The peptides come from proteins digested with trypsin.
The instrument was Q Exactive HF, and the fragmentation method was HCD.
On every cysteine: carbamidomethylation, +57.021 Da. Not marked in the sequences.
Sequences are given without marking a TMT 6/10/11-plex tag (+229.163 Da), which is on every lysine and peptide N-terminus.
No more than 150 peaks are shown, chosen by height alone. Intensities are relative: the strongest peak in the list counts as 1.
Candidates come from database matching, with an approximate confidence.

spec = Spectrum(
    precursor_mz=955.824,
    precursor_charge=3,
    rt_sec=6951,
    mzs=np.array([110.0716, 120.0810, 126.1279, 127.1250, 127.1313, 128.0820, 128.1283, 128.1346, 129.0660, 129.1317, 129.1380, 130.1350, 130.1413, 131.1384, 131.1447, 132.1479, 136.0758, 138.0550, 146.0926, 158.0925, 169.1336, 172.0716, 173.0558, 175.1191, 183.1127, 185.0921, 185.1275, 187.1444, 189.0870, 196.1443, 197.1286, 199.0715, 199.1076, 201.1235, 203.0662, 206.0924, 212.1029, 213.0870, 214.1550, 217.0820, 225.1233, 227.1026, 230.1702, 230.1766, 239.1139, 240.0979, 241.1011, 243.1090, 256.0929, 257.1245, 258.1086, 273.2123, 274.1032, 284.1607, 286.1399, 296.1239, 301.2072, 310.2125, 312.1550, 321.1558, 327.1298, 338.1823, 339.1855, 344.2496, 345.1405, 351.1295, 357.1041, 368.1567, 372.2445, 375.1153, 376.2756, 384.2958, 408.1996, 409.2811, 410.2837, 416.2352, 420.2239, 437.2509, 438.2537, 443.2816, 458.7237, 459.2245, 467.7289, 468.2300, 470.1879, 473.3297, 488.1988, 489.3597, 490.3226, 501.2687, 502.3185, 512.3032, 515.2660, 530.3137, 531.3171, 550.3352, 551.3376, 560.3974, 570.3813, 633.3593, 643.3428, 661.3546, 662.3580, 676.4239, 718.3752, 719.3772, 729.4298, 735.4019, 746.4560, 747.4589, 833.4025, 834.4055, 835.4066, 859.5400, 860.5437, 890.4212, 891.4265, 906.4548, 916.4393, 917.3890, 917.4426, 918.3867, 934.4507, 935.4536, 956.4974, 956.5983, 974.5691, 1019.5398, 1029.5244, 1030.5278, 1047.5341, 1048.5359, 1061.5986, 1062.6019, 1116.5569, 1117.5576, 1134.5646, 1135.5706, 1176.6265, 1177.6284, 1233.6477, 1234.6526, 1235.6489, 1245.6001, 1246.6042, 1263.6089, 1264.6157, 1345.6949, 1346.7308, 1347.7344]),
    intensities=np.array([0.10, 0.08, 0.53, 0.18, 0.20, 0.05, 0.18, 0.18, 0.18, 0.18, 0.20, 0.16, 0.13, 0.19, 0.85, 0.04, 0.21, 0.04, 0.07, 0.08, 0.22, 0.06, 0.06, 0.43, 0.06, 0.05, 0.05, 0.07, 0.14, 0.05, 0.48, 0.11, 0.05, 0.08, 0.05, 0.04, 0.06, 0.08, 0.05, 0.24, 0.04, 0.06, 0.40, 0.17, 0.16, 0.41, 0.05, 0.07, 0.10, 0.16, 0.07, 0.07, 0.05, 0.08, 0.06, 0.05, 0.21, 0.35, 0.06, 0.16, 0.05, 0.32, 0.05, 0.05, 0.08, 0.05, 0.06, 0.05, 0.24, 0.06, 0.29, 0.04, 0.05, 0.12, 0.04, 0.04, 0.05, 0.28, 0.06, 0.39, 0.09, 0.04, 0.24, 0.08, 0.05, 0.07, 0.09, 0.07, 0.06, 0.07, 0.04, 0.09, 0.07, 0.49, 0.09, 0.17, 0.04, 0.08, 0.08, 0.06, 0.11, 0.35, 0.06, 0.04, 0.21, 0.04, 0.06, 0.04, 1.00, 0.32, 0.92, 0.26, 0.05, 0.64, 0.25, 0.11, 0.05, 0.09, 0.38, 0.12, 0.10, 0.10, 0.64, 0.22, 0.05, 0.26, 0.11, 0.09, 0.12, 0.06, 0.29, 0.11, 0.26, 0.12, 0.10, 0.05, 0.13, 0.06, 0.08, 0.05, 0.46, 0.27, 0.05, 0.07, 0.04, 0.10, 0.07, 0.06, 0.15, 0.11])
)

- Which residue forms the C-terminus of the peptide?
  That is arginine (R).

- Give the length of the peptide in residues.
  Residue count: 25.

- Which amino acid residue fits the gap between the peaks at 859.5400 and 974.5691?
  Spacing 115.0291 -> aspartate (D), residue mass 115.0269.

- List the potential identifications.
  1) AAASMGDTLSEQQLGDSDIPVIVYR | near certain

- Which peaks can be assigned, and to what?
  y1+ = 175.1191 | y2+ = 338.1823 | y3+ = 437.2509 | y4+ = 550.3352 | y6+ = 746.4560 | y7+ = 859.5400 | y8+ = 974.5691 | y9+ = 1061.5986 | y10+ = 1176.6265 | y11+ = 1233.6477 | y12+ = 1346.7308 | b1+ = 301.2072 | b2+ = 372.2445 | b3+ = 443.2816 | b4+ = 530.3137 | b5+ = 661.3546 | b6+ = 718.3752 | b7+ = 833.4025 | b8+ = 934.4507 | b9+ = 1047.5341 | b10+ = 1134.5646 | b11+ = 1263.6089 | y1-NH3+ = 158.0925 | y2-NH3+ = 321.1558 | y3-NH3+ = 420.2239 | y6-NH3+ = 729.4298 | b4-H2O+ = 512.3032 | b5-H2O+ = 643.3428 | b8-H2O+ = 916.4393 | b9-H2O+ = 1029.5244 | b10-H2O+ = 1116.5569 | b11-H2O+ = 1245.6001 | a1+ = 273.2123 | a2+ = 344.2496 | a4+ = 502.3185 | a5+ = 633.3593 | a8+ = 906.4548 | a9+ = 1019.5398 | internal PV-CO = 169.1336 | internal GD = 173.0558 | internal LS-H2O = 183.1127 | internal DT-CO = 189.0870 | internal PV = 197.1286 | internal DT-H2O = 199.0715 | internal LS = 201.1235 | internal DS = 203.0662 | internal DT = 217.0820 | internal EQ-H2O = 240.0979 | internal GDT-H2O = 256.0929 | internal QQ = 257.1245 | internal EQ = 258.1086 | internal GDT = 274.1032 | internal LGD = 286.1399 | internal IPV = 310.2125 | internal SEQ-H2O = 327.1298 | internal SEQ = 345.1405 | internal GDSD = 375.1153 | internal PVIV = 409.2811 | immonium Y = 136.0758 | whole tag = 230.1702 | reporter = 126.1279 | reporter = 127.1250 | reporter = 127.1313 | reporter = 128.1283 | reporter = 128.1346 | reporter = 129.1317 | reporter = 129.1380 | reporter = 130.1350 | reporter = 130.1413 | reporter = 131.1384 | reporter = 131.1447 | reporter 13C = 132.1479 | internal EQ-H2O 13C = 241.1011 | y2+ 13C = 339.1855 | internal PVIV 13C = 410.2837 | y3+ 13C = 438.2537 | b4+ 13C = 531.3171 | y4+ 13C = 551.3376 | b5+ 13C = 662.3580 | b6+ 13C = 719.3772 | y6+ 13C = 747.4589 | b7+ 13C = 834.4055 | b7+ 13C2 = 835.4066 | y7+ 13C = 860.5437 | b8-H2O+ 13C = 917.4426 | b8+ 13C = 935.4536 | b9-H2O+ 13C = 1030.5278 | b9+ 13C = 1048.5359 | y9+ 13C = 1062.6019 | b10-H2O+ 13C = 1117.5576 | b10+ 13C = 1135.5706 | y10+ 13C = 1177.6284 | y11+ 13C = 1234.6526 | y11+ 13C2 = 1235.6489 | b11-H2O+ 13C = 1246.6042 | b11+ 13C = 1264.6157 | y12+ 13C = 1347.7344

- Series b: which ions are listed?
  b1, b2, b3, b4, b5, b6, b7, b8, b9, b10 and b11.